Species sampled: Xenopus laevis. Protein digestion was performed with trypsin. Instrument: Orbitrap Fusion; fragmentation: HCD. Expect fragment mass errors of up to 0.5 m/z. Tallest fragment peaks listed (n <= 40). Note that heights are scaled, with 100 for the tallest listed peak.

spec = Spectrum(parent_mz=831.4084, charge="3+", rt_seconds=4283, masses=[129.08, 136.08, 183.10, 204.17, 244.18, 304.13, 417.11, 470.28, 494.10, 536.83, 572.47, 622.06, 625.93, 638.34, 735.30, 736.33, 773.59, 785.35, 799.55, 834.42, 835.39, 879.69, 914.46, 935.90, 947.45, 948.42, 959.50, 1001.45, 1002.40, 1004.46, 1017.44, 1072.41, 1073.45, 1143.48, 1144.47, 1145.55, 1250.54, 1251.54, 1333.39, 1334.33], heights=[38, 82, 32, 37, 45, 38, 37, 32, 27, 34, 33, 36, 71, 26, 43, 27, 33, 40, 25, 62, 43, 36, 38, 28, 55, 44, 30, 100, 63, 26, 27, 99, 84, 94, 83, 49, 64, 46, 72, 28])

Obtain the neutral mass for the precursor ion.
Result 2491.203 Da; calc: (m/z − 1.00728) × 3.

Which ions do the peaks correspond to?
1001.45 -> y_8, 1072.41 -> y_9, 1143.48 -> y_10, 1073.45 -> y_9 iso1, 1144.47 -> y_10 iso1, 136.08 -> imm Y, 625.93 -> b_12 2+, 1250.54 -> b_12, 1002.40 -> y_8 iso1, 834.42 -> b_8, 947.45 -> b_9, 1251.54 -> b_12 iso1, 735.30 -> b_7, 785.35 -> y_6, 129.08 -> b_2, 914.46 -> y_7, 204.17 -> y_2, 879.69 -> y_16 2+, 622.06 -> y_11 2+, 536.83 -> y_9 2+, 572.47 -> y_10 2+, 773.59 -> y_14 2+, 935.90 -> y_17 2+, 494.10 -> b_5, 1004.46 -> b_10, 638.34 -> y_5

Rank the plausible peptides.
* AGYSDKIVIGMDVAASEFYRDGK, probability 99%

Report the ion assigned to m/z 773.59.
The peak at m/z 773.59 is y_14 2+: the last 14 residues (GMDVAASEFYRDGK), charge 2+.

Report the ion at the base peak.
The peak at m/z 1001.45 is y_8: the last 8 residues (SEFYRDGK), charge 1+.

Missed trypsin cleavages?
Yes, 2; the enzyme did not cut after K6 and R20.